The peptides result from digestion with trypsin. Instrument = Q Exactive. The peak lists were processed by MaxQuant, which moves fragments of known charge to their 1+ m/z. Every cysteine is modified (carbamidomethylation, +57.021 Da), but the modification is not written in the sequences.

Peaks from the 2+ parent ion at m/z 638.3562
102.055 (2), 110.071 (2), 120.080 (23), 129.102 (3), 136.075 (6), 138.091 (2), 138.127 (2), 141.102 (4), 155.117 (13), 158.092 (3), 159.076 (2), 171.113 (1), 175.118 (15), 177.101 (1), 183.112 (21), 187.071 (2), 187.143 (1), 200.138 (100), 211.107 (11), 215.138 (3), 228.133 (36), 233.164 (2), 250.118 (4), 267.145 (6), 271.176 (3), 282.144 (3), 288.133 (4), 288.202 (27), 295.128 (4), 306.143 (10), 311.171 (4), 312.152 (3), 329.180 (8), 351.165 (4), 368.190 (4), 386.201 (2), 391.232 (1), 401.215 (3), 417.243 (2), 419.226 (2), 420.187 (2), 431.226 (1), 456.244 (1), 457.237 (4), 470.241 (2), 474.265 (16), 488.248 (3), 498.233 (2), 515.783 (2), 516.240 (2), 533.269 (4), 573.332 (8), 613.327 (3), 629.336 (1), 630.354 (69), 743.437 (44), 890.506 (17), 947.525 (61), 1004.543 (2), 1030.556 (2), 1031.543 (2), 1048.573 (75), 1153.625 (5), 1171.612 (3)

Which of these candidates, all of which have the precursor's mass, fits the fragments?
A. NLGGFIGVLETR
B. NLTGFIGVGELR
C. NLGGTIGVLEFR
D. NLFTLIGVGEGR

Answer: B (NLTGFIGVGELR). Matches among the b and y ions: 3 for A, 14 for B, 5 for C and 3 for D.

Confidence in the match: 99%
Fragment ions:
y1	175.118
y2	288.202
y3	417.243
y4	474.265
y5	573.332
y6	630.354
y7	743.437
y8	890.506
y9	947.525
y10	1048.573
b2	228.133
b3	329.180
b4	386.201
b5	533.269
y1-NH3	158.092
y2-NH3	271.176
y4-NH3	457.237
y6-NH3	613.327
y10-H2O	1030.556
y10-NH3	1031.543
y10-H2O^2	515.783
b2-NH3	211.107
b3-H2O	311.171
b3-NH3	312.152
b4-H2O	368.190
b5-NH3	516.240
a2	200.138
internal TG	159.076
internal IG	171.113
internal GE	187.071
internal LT-CO	187.143
internal LT	215.138
internal TGF-H2O	288.133
internal TGF	306.143
internal LTGF	419.226
Imm-E	102.055
Imm-F	120.080